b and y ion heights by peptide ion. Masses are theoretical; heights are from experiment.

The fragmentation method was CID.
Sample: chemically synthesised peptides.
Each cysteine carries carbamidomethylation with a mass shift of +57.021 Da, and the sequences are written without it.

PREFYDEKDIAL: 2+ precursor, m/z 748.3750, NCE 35
• (254.161) 26 (b2)
• (316.223) 9 (y3)
• (383.204) 25 (b3)
• (402.211) 1 (y7^2+)
• (404.685) 6 (b6^2+)
• (431.250) 5 (y4)
• (469.206) 9 (b7^2+)
• (530.272) 58 (b4)
• (533.254) 89 (b8^2+)
• (557.277) 31 (y9^2+)
• (559.345) 73 (y5)
• (590.767) 599 (b9^2+)
• (647.309) 973 (b10^2+)
• (682.828) 999 (b11^2+)
• (688.388) 171 (y6)
• (693.336) 157 (b5)
• (699.849) 10 (y11^2+)
• (803.415) 20 (y7)
• (808.362) 565 (b6)
• (937.405) 260 (b7)
• (966.478) 10 (y8)
• (1065.500) 155 (b8)
• (1113.546) 12 (y9)
• (1180.527) 120 (b9)
• (1242.589) 13 (y10)
• (1293.611) 17 (b10)
• (1364.648) 3 (b11)
• (1398.690) 1 (y11)

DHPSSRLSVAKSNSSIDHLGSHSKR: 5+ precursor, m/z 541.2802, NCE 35
• (175.119) 78 (y1)
• (176.440) 11 (y4^3+)
• (205.450) 3 (y5^3+)
• (219.093) 7 (b4^2+)
• (224.458) 8 (y6^3+)
• (227.442) 34 (b6^3+)
• (253.093) 428 (b2)
• (262.152) 20 (y7^3+)
• (264.156) 20 (y4^2+)
• (265.137) 2 (b7^3+)
• (294.147) 13 (b8^3+)
• (303.214) 21 (y2)
• (307.839) 26 (y8^3+)
• (327.170) 25 (b9^3+)
• (336.183) 48 (y6^2+)
• (340.659) 23 (b6^2+)
• (346.181) 14 (y9^3+)
• (350.146) 22 (b3)
• (350.849) 24 (b10^3+)
• (390.246) 68 (y3)
• (392.725) 208 (y7^2+)
• (397.201) 24 (b7^2+)
• (412.886) 25 (y11^3+)
• (437.178) 370 (b4)
• (440.717) 59 (b8^2+)
• (441.897) 50 (y12^3+)
• (460.572) 63 (b13^3+)
• (461.254) 326 (y8^2+)
• (479.911) 107 (y13^3+)
• (489.583) 130 (b14^3+)
• (490.251) 123 (b9^2+)
• (518.594) 999 (b15^3+)
• (518.768) 999 (y9^2+)
• (524.210) 240 (b5)
• (527.305) 305 (y4)
• (556.288) 140 (b16^3+)
• (575.299) 86 (y16^3+)
• (575.310) 86 (y10^2+)
• (608.322) 55 (y17^3+)
• (618.826) 203 (y11^2+)
• (633.333) 276 (b12^2+)
• (637.333) 116 (y18^3+)
• (640.317) 190 (b18^3+)
• (662.342) 202 (y12^2+)
• (671.358) 315 (y6)
• (678.012) 55 (b19^3+)
• (680.311) 75 (b6)
• (690.355) 131 (b13^2+)
• (697.019) 82 (b20^3+)
• (719.363) 92 (y13^2+)
• (726.030) 85 (b21^3+)
• (733.871) 53 (b14^2+)
• (756.072) 28 (y21^3+)
• (762.879) 160 (y14^2+)
• (771.716) 20 (b22^3+)
• (777.387) 24 (b15^2+)
• (784.442) 56 (y7)
• (785.083) 44 (y22^3+)
• (793.395) 7 (b7)
• (800.727) 22 (b23^3+)
• (817.433) 19 (y23^3+)
• (826.927) 45 (y15^2+)
• (833.929) 133 (b16^2+)
• (862.445) 13 (y16^2+)
• (863.120) 10 (y24^3+)
• (880.427) 9 (b8)
• (891.442) 34 (b17^2+)
• (921.501) 10 (y8)
• (955.496) 6 (y18^2+)
• (979.496) 2 (b9)
• (1012.038) 1 (y19^2+)
• (1016.514) 1 (b19^2+)
• (1036.528) 4 (y9)
• (1050.533) 1 (b10)
• (1088.541) 1 (b21^2+)
• (1149.612) 3 (y10)
• (1236.644) 1 (y11)
• (1323.676) 1 (y12)

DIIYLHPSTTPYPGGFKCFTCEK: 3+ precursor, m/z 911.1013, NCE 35
• (269.121) 5 (y4^2+)
• (276.155) 2 (y2)
• (342.202) 63 (b3)
• (378.208) 3 (b6^2+)
• (422.670) 5 (y6^2+)
• (436.186) 13 (y3)
• (470.250) 4 (b8^2+)
• (486.717) 10 (y7^2+)
• (505.266) 111 (b4)
• (537.234) 30 (y4)
• (560.252) 13 (y8^2+)
• (571.298) 12 (b10^2+)
• (588.762) 6 (y9^2+)
• (617.273) 15 (y10^2+)
• (618.350) 71 (b5)
• (665.800) 367 (y11^2+)
• (684.302) 31 (y5)
• (701.356) 17 (b12^2+)
• (747.331) 28 (y12^2+)
• (755.409) 279 (b6)
• (778.393) 19 (b14^2+)
• (795.858) 51 (y13^2+)
• (844.333) 92 (y6)
• (846.381) 82 (y14^2+)
• (852.461) 46 (b7)
• (880.438) 81 (b16^2+)
• (896.905) 58 (y15^2+)
• (939.493) 9 (b8)
• (940.421) 82 (y16^2+)
• (944.486) 2 (b17^2+)
• (972.428) 36 (y7)
• (988.948) 999 (y17^2+)
• (1024.501) 23 (b18^2+)
• (1040.541) 32 (b9)
• (1057.477) 410 (y18^2+)
• (1098.035) 26 (b19^2+)
• (1114.019) 163 (y19^2+)
• (1119.496) 20 (y8)
• (1141.589) 58 (b10)
• (1148.559) 9 (b20^2+)
• (1176.518) 21 (y9)
• (1228.574) 10 (b21^2+)
• (1233.539) 36 (y10)
• (1238.642) 4 (b11)
• (1252.093) 67 (y21^2+)
• (1293.096) 9 (b22^2+)
• (1308.635) 7 (y22^2+)
• (1330.592) 115 (y11)
• (1401.705) 105 (b12)
• (1493.655) 8 (y12)
• (1498.758) 1 (b13)
• (1555.779) 4 (b14)
• (1590.708) 27 (y13)
• (1612.801) 10 (b15)
• (1691.756) 1 (y14)
• (1759.869) 6 (b16)
• (1792.803) 1 (y15)
• (1879.835) 6 (y16)
• (1976.888) 2 (y17)

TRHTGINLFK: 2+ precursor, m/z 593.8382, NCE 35
• (258.156) 83 (b2)
• (277.146) 24 (b5^2+)
• (294.181) 190 (y2)
• (333.688) 16 (b6^2+)
• (346.211) 4 (y6^2+)
• (390.709) 502 (b7^2+)
• (395.215) 34 (b3)
• (407.265) 72 (y3)
• (447.251) 999 (b8^2+)
• (465.264) 46 (y8^2+)
• (496.263) 34 (b4)
• (520.785) 183 (b9^2+)
• (521.308) 202 (y4)
• (543.314) 41 (y9^2+)
• (553.284) 460 (b5)
• (634.392) 85 (y5)
• (666.368) 171 (b6)
• (691.414) 82 (y6)
• (780.411) 179 (b7)
• (792.461) 63 (y7)
• (893.495) 532 (b8)
• (929.520) 191 (y8)
• (1040.564) 400 (b9)
• (1085.621) 1 (y9)

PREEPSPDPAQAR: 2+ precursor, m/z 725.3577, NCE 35
• (246.156) 2 (y2)
• (254.161) 11 (b2)
• (329.169) 1 (y6^2+)
• (374.215) 2 (y3)
• (377.696) 1 (y7^2+)
• (383.204) 13 (b3)
• (397.196) 2 (b7^2+)
• (421.212) 1 (y8^2+)
• (445.252) 2 (y4)
• (454.709) 1 (b8^2+)
• (503.235) 1 (b9^2+)
• (512.246) 85 (b4)
• (534.259) 1 (y10^2+)
• (538.754) 2 (b10^2+)
• (542.305) 985 (y5)
• (598.781) 1 (y11^2+)
• (602.783) 5 (b11^2+)
• (609.299) 4 (b5)
• (638.302) 7 (b12^2+)
• (657.331) 3 (y6)
• (676.831) 7 (y12^2+)
• (696.331) 15 (b6)
• (754.384) 7 (y7)
• (793.384) 4 (b7)
• (841.416) 2 (y8)
• (908.411) 999 (b8)
• (938.469) 95 (y9)
• (1005.464) 1 (b9)
• (1067.512) 10 (y10)
• (1076.501) 4 (b10)
• (1196.554) 15 (y11)
• (1204.559) 6 (b11)
• (1275.596) 12 (b12)

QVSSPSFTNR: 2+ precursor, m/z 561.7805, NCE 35
• (175.119) 29 (y1)
• (228.134) 100 (b2)
• (289.162) 52 (y2)
• (312.659) 2 (y5^2+)
• (315.166) 20 (b3)
• (361.185) 438 (y6^2+)
• (390.210) 242 (y3)
• (402.198) 40 (b4)
• (404.701) 144 (y7^2+)
• (448.217) 56 (y8^2+)
• (497.751) 14 (y9^2+)
• (499.251) 6 (b5)
• (537.278) 104 (y4)
• (586.283) 4 (b6)
• (624.310) 75 (y5)
• (721.363) 999 (y6)
• (733.352) 4 (b7)
• (808.395) 91 (y7)
• (834.399) 3 (b8)
• (895.427) 449 (y8)
• (948.442) 6 (b9)
• (994.495) 3 (y9)

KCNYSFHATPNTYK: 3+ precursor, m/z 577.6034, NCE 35
• (202.092) 4 (b3^2+)
• (206.116) 4 (y3^2+)
• (263.137) 4 (y4^2+)
• (289.133) 10 (b2)
• (310.176) 32 (y2)
• (327.139) 8 (b5^2+)
• (362.187) 10 (y6^2+)
• (403.176) 19 (b3)
• (411.224) 19 (y3)
• (466.235) 159 (y8^2+)
• (469.203) 356 (b7^2+)
• (504.721) 177 (b8^2+)
• (525.267) 31 (y4)
• (539.769) 35 (y9^2+)
• (555.245) 232 (b9^2+)
• (566.239) 257 (b4)
• (583.285) 7 (y10^2+)
• (603.772) 11 (b10^2+)
• (622.320) 208 (y5)
• (653.271) 31 (b5)
• (660.793) 57 (b11^2+)
• (664.817) 37 (y11^2+)
• (711.317) 106 (b12^2+)
• (721.839) 145 (y12^2+)
• (723.367) 263 (y6)
• (792.849) 336 (b13^2+)
• (794.404) 472 (y7)
• (800.340) 190 (b6)
• (801.854) 999 (y13^2+)
• (931.463) 46 (y8)
• (937.398) 15 (b7)
• (1008.436) 31 (b8)
• (1078.532) 10 (y9)
• (1109.483) 18 (b9)
• (1165.564) 13 (y10)
• (1328.627) 3 (y11)

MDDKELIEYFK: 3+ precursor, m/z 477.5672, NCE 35
• (147.113) 13 (y1)
• (229.126) 10 (y3^2+)
• (247.075) 32 (b2)
• (293.647) 11 (y4^2+)
• (294.181) 20 (y2)
• (310.123) 9 (b5^2+)
• (350.189) 69 (y5^2+)
• (366.665) 43 (b6^2+)
• (406.731) 27 (y6^2+)
• (423.207) 68 (b7^2+)
• (457.245) 113 (y3)
• (471.253) 22 (y7^2+)
• (487.729) 21 (b8^2+)
• (490.197) 11 (b4)
• (535.300) 28 (y8^2+)
• (569.260) 24 (b9^2+)
• (586.287) 323 (y4)
• (592.814) 169 (y9^2+)
• (619.239) 26 (b5)
• (642.794) 18 (b10^2+)
• (650.327) 999 (y10^2+)
• (699.371) 69 (y5)
• (732.323) 143 (b6)
• (812.455) 13 (y6)
• (845.407) 26 (b7)
• (941.498) 10 (y7)
• (974.450) 3 (b8)
• (1137.513) 1 (b9)

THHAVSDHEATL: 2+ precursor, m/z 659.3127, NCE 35
• (233.150) 50 (y2)
• (239.114) 445 (b2)
• (304.187) 24 (y3)
• (317.159) 16 (b6^2+)
• (343.161) 23 (y6^2+)
• (376.173) 230 (b3)
• (433.229) 25 (y4)
• (436.211) 23 (y8^2+)
• (443.202) 150 (b8^2+)
• (447.210) 133 (b4)
• (507.723) 362 (b9^2+)
• (540.259) 392 (y10^2+)
• (543.242) 999 (b10^2+)
• (546.278) 373 (b5)
• (570.288) 433 (y5)
• (593.765) 826 (b11^2+)
• (608.789) 85 (y11^2+)
• (685.315) 70 (y6)
• (748.337) 155 (b7)
• (772.347) 237 (y7)
• (871.416) 170 (y8)
• (885.396) 166 (b8)
• (942.453) 336 (y9)
• (1014.439) 80 (b9)
• (1079.512) 923 (y10)
• (1085.476) 101 (b10)

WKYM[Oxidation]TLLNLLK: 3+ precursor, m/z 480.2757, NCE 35
• (130.602) 1 (y2^2+)
• (147.113) 22 (y1)
• (158.094) 34 (b2^2+)
• (187.144) 10 (y3^2+)
• (244.166) 11 (y4^2+)
• (260.197) 37 (y2)
• (300.708) 46 (y5^2+)
• (313.144) 32 (b4^2+)
• (315.182) 27 (b2)
• (357.250) 36 (y6^2+)
• (363.668) 54 (b5^2+)
• (373.281) 32 (y3)
• (407.773) 32 (y7^2+)
• (420.210) 231 (b6^2+)
• (481.291) 1 (y8^2+)
• (487.324) 208 (y4)
• (533.773) 10 (b8^2+)
• (562.823) 69 (y9^2+)
• (590.315) 35 (b9^2+)
• (600.408) 999 (y5)
• (625.280) 45 (b4)
• (626.870) 125 (y10^2+)
• (646.857) 51 (b10^2+)
• (713.492) 88 (y6)
• (726.328) 55 (b5)
• (814.540) 50 (y7)
• (839.412) 23 (b6)
• (952.496) 4 (b7)
• (961.575) 3 (y8)
• (1066.539) 1 (b8)
• (1124.638) 1 (y9)
• (1179.623) 3 (b9)